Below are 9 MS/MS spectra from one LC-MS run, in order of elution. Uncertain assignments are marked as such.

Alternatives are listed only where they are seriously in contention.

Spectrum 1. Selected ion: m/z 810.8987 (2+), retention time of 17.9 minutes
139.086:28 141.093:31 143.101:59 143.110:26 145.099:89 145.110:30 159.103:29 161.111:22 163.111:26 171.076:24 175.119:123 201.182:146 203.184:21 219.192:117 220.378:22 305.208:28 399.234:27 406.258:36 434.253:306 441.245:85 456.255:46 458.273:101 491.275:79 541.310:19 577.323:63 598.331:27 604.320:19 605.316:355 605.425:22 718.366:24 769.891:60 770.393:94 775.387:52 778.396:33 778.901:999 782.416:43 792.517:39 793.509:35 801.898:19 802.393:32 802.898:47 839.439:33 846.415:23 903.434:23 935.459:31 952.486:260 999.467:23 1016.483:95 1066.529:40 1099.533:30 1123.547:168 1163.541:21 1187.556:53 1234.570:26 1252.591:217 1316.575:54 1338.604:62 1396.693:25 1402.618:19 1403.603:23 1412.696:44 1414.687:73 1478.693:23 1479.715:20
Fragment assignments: y1 +R = 175.12 | y4 +P[+15.9949]GL = 458.27 | y8 = 846.42 | y9 +G = 903.43 | y10 +P[+15.9949] = 1016.48 | y12 +GN = 1187.56 | b1 +[+304.2054]-E = 434.25 | b2 +G = 491.28 | b3 +N = 605.32 | b4 +P[+15.9949] = 718.37 | b5 +G = 775.39 | b9 = 1163.54 | y4-NH3 = 441.25 | y10-NH3 = 999.47 | b11-NH3 = 1316.58 | a1 = 406.26 | a3 = 577.32 | precursor-H2O++ = 801.90 | precursor-NH3++ = 802.39 | precursor-NH3++ isotope = 802.90
Interpretation: [+304.2054]-EGNP[+15.9949]GP[+15.9949]SGMP[+15.9949]GLR (leaning, 75%)
Observed mass: 1619.783 Da

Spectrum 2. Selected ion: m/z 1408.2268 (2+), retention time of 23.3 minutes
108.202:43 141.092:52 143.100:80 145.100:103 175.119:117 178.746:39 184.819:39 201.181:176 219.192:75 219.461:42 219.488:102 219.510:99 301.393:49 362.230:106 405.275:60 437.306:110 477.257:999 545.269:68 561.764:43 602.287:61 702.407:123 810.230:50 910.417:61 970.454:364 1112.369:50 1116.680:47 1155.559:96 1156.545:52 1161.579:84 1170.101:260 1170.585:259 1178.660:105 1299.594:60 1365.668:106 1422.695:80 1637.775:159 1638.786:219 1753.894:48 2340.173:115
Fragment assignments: y1 +R = 175.12 | y5 = 545.27 | y6 +G = 602.29 | y10 = 970.45 | y12 +GQ = 1155.56 | y14 +PI = 1365.67 | y15 +G = 1422.70 | y18 +GSA = 1637.78 | y22++ = 1170.10 | b1 +[+304.2054]-G = 362.23 | b2 +D = 477.26 | b6 = 1178.66 | y22-NH3++ = 1161.58 | int. DPGK[+304.2054] = 702.41 | y18 isotope = 1638.79
Interpretation: [+304.2054]-GDPGK[+304.2054]DGSAGPIGQP[+15.9949]GPTGPSGER (doubtful, 35%)
Observed mass: 2814.439 Da

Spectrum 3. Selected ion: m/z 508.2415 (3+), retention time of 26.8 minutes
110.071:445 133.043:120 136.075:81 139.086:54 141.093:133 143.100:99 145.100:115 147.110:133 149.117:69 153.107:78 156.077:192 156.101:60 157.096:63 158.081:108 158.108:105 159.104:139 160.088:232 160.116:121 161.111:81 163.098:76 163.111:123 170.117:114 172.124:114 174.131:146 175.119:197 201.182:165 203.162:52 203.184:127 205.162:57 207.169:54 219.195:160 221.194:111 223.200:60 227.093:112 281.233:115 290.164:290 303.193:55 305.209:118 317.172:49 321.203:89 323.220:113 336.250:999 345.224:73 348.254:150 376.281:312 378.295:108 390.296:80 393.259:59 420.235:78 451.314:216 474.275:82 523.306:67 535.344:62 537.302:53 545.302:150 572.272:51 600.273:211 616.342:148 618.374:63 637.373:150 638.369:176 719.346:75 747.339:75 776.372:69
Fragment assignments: y1 +R = 175.12 | y3 +AV = 345.22 | y5 +AE = 545.30 | y6 +A = 616.34 | y7 +C[+57.0215] = 776.37 | b6 = 600.27 | b7 +F = 747.34 | a7 = 719.35 | Imm-C(cam) = 133.04
Interpretation: RDSPSGFC[+57.0215]AAEAVR (fairly confident, 90%)
Modified residues: carbamidomethylation on C8 | Molecular formula: C62H99N21O22S | Matched intensity: 13% | Observed mass: 1521.703 Da

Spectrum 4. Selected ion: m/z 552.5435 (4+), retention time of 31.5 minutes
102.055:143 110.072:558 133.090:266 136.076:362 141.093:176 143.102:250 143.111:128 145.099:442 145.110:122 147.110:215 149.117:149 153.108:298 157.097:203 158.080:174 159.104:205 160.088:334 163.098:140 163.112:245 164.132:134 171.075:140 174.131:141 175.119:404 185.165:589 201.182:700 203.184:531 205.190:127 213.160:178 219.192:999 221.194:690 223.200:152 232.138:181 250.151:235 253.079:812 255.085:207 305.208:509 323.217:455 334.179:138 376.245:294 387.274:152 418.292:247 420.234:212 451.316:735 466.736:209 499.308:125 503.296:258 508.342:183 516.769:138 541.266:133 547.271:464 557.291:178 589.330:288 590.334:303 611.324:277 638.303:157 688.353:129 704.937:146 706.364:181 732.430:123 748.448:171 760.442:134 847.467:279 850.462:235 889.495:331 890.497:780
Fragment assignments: y1 +R = 175.12 | y2 +G = 232.14 | y5 +HLE = 611.32 | y7 +HV = 847.47 | y9++ +GQ = 516.77 | y11++ +NE = 638.30 | b1 +[+304.2054]-A = 376.25 | b4 +NN[+0.9840]T = 706.36 | b4-H2O = 688.35 | Imm-E = 102.06 | Imm-H = 110.07
Interpretation: [+304.2054]-ANN[+0.9840]TLLNEGQHVHLEGR (doubtful, 35%); [+304.2054]-AN[+0.9840]NTLLNEGQHVHLEGR (doubtful, 20%)
Same sequence; the site is what is uncertain.
Observed mass: 2206.145 Da

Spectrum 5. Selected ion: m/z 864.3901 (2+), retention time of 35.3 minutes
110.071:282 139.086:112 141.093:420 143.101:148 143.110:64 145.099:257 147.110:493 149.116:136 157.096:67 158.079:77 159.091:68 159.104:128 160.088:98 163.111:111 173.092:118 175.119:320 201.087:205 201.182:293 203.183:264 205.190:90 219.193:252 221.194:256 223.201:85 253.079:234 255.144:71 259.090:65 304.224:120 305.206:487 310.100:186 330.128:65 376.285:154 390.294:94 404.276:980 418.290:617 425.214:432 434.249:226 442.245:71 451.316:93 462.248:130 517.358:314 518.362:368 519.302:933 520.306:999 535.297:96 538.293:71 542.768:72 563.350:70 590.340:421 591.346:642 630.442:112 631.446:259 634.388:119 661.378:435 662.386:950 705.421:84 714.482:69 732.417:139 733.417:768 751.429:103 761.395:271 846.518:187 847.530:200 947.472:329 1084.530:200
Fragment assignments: y1 +R = 175.12 | y3 +TW = 462.25 | y6 +VAE = 761.40 | y7 +W = 947.47 | y8 +H = 1084.53 | y8++ = 542.77 | b2 +AE = 201.09 | b3 +E = 330.13 | a2 = 173.09 | Imm-H = 110.07 | Imm-W = 159.09
Interpretation: AEEENAHWVAETWR (leaning, 80%)
Observed mass: 1726.766 Da

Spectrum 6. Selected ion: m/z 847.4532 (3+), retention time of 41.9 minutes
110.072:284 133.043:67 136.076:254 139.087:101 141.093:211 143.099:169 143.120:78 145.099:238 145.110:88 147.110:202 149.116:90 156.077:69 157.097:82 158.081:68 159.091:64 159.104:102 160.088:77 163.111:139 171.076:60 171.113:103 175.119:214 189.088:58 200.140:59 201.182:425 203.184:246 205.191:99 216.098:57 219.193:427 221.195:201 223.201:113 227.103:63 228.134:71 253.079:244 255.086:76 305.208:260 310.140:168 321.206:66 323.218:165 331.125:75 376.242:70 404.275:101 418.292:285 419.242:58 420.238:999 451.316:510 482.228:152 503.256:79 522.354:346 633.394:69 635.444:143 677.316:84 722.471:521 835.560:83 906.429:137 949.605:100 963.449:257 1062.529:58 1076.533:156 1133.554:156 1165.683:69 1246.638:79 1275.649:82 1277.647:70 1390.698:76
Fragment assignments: y1 +K[+304.2054] = 451.32 | y2 +A = 522.35 | y3 +L = 635.44 | y4 +S = 722.47 | y5 +I = 835.56 | y6 +N = 949.61 | y8 +N[+0.9840]T = 1165.68 | b1 +[+304.2054]-D = 420.24 | b3 +PC[+57.0215] = 677.32 | b5 +TQ = 906.43 | b6 +G = 963.45 | b7 +I = 1076.53 | b8 +G = 1133.55 | b9 +L = 1246.64 | int. GIG = 228.13 | int. N[+0.9840]TN = 331.13 | Imm-C(cam) = 133.04
Interpretation: [+304.2054]-DPC[+57.0215]TQGIGLEN[+0.9840]TNISLAK[+304.2054] (leaning, 80%); [+304.2054]-DPC[+57.0215]TQGIGLENTN[+0.9840]ISLAK[+304.2054] (doubtful, 10%); [+304.2054]-DPC[+57.0215]TQGIGLENTNISLAK[+304.2054] as its M+1 isotope (doubtful, 5%)
Observed mass: 2539.338 Da

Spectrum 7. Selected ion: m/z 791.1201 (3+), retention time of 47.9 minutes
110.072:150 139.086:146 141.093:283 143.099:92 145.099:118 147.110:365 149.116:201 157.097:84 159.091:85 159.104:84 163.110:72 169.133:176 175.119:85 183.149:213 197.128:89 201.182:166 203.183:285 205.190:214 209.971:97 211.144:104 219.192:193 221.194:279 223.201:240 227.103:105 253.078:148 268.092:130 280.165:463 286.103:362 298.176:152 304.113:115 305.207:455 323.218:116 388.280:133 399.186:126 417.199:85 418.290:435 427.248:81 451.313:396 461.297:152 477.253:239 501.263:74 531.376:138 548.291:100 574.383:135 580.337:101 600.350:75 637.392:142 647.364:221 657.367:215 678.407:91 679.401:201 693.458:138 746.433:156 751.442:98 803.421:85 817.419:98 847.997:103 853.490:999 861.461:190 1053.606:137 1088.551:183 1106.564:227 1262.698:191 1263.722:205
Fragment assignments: y1 +K[+304.2054] = 451.31 | y2 +W = 637.39 | y3 +N = 751.44 | y8 = 1262.70 | y9++ +K[+304.2054] = 848.00 | b3 +DST = 304.11 | b4 +L = 417.20 | b3-H2O = 286.10 | b4-H2O = 399.19 | Imm-W = 159.09
Interpretation: DSTLFIK[+304.2054]PELTANWK[+304.2054] (fairly confident, 90%)
Modified residues: an iTRAQ 8-plex tag on K7 and an iTRAQ 8-plex tag on K15 | Molecular formula: C96[13C]14H175N25[15N]2O30 | Matched intensity: 14% | Observed mass: 2370.338 Da

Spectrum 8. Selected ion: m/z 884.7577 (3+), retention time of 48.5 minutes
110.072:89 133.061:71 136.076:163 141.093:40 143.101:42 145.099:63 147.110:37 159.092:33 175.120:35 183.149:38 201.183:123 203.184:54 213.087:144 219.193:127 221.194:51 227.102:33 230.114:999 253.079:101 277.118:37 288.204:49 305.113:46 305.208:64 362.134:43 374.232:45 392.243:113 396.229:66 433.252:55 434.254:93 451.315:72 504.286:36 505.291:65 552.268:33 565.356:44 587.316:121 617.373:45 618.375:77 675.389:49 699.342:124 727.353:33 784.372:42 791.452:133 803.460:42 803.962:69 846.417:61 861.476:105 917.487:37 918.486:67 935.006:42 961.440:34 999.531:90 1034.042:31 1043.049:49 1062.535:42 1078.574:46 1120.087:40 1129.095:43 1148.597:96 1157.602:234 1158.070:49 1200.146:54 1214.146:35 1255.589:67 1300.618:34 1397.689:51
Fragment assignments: y2 +RL = 288.20 | y5 +PSD = 587.32 | y8 +GAM = 846.42 | y9 +D = 961.44 | y12 +PLE = 1300.62 | y13 +P = 1397.69 | y13++ = 699.34 | b1 +[+304.2054]-S = 392.24 | b3 +PW = 675.39 | b8 = 1255.59 | Imm-Y = 136.08 | Imm-W = 159.09
Interpretation: [+304.2054]-SPWSNTYDPPLEDGAMPSDRL (fairly confident, 90%)
Modified residues: an iTRAQ 8-plex tag on the N-terminus | Molecular formula: C109[13C]7H174N29[15N]O39S | Matched intensity: 17% | Observed mass: 2651.251 Da

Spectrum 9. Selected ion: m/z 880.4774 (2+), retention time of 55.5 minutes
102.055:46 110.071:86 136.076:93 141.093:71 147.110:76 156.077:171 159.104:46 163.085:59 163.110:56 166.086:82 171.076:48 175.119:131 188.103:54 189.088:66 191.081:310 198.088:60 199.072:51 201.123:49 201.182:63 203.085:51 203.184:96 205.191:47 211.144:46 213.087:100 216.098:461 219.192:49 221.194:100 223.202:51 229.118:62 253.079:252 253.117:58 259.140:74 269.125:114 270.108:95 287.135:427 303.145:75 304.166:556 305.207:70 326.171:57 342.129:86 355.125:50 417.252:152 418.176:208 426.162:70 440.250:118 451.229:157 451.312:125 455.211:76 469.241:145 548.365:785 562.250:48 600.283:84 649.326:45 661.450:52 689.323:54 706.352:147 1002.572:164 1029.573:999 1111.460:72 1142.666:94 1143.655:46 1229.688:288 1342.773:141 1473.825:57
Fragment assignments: y1 +R = 175.12 | y3 +FE = 451.23 | y5 +PT = 649.33 | y6 +G = 706.35 | y9 +PLL = 1029.57 | y10 +I = 1142.67 | y11 +S = 1229.69 | y12 +I = 1342.77 | y13 +M = 1473.83 | b2 +NT = 216.10 | b3 +A = 287.14 | b4 +M = 418.18 | y6-NH3 = 689.32 | b2-H2O = 198.09 | b2-NH3 = 199.07 | b3-H2O = 269.13 | b3-NH3 = 270.11 | b6-H2O = 600.28 | a2 = 188.10 | a3 = 259.14 | int. IS = 201.12 | int. AM = 203.09 | int. IP = 211.14 | Imm-E = 102.06
Interpretation: NTAMISIPLLGPTFER (confident, 99%)
Modified residues: none | Molecular formula: C79H130N20O23S | Matched intensity: 45% | Observed mass: 1758.940 Da

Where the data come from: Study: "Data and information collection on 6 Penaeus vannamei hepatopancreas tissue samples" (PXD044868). Sample: Penaeus vannamei. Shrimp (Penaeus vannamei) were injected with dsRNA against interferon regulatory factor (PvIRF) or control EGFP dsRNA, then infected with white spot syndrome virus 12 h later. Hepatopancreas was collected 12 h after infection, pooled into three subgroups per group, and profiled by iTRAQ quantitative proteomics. Recorded for this sample: material: hepatopancreas; treatment: white spot syndrome virus infection; time: 12 h post infection. The digestion used trypsin. These spectra were measured on Q Exactive HF.